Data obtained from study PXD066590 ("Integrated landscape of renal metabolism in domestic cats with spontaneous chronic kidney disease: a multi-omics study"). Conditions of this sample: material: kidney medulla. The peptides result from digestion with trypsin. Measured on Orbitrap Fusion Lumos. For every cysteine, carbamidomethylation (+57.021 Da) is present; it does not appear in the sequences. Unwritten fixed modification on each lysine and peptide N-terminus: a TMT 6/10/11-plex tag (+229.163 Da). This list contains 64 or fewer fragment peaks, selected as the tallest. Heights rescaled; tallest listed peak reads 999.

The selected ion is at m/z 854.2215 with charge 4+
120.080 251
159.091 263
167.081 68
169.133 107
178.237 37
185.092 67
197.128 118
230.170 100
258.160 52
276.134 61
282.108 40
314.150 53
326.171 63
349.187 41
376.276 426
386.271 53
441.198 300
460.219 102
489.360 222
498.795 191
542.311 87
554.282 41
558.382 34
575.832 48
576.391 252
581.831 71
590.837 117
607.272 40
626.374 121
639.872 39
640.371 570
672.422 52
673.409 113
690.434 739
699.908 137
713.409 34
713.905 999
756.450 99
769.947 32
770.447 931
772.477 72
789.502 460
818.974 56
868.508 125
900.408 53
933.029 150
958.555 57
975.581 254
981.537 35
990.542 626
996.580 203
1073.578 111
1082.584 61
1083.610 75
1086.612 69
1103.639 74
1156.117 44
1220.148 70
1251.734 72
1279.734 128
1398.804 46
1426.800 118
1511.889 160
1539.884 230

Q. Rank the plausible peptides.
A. RPVLWDSPVFLPVEDPSFQWVNSLK (99%)

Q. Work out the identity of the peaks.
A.
mz,ion
376.276,y1
489.360,y2
576.391,y3
690.434,y4
789.502,y5
975.581,y6
1103.639,y7
386.271,b1
996.580,b6
498.795,b6²⁺
1083.610,b7
542.311,b7²⁺
590.837,b8²⁺
1279.734,b9
640.371,b9²⁺
1426.800,b10
713.905,b10²⁺
1539.884,b11
770.447,b11²⁺
818.974,b12²⁺
868.508,b13²⁺
933.029,b14²⁺
990.542,b15²⁺
1082.584,b17²⁺
1156.117,b18²⁺
1220.148,b19²⁺
558.382,y3-H2O
672.422,y4-H2O
673.409,y4-NH3
772.477,y5-NH3
958.555,y6-NH3
1086.612,y7-NH3
581.831,b8-H2O²⁺
981.537,b15-H2O²⁺
1073.578,b17-H2O²⁺
1251.734,a9
1398.804,a10
1511.889,a11
167.081,SP-H2O internal
169.133,PV-CO internal
185.092,SP internal
197.128,PV internal
276.134,FQ internal
326.171,PVE internal
441.198,PVED internal
460.219,PSFQ internal
120.080,Imm-F
159.091,Imm-W
230.170,cleaved tag

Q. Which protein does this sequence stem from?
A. Fatty acid synthase (FASN, A0ABI7YDG3), residues 1561 to 1585.

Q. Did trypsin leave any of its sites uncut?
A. Count: 0.

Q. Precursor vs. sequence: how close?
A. The theoretical m/z is 854.2220, which gives an error of -0.6 ppm.